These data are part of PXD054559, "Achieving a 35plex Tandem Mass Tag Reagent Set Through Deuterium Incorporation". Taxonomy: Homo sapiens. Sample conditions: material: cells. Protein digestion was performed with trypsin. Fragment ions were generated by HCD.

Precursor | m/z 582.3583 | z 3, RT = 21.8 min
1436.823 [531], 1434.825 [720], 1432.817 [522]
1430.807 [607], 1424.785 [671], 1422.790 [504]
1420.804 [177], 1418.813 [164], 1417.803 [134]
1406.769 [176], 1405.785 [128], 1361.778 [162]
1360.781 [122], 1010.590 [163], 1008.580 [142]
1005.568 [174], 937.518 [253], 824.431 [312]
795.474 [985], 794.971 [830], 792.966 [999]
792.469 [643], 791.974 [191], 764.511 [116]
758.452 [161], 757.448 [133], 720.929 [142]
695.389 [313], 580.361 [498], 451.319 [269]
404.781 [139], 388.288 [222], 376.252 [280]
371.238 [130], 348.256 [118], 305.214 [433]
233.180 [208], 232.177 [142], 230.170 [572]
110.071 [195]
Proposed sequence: [TMTpro]-AK[TMTpro]IEDEK[TMTpro] (almost certain)
Mods: a TMTpro tag on the N-terminus, a TMTpro tag on K2 and a TMTpro tag on K7
Monoisotopic mass: 1744.0552 Da
Precursor error: -1.2 ppm
Explained intensity: 20%
Cleavages seen: 6 of 6
Measured neutral mass: 1744.053 Da
Residues the ladder does not order: none
Fragment assignments: y(2) at 580.36; intact tag at 305.21; y(3) at 695.39; y(4) at 824.43; b(1) at 376.25; y(1) at 451.32; y(5) at 937.52; b(2)++ at 404.78; a(1) at 348.26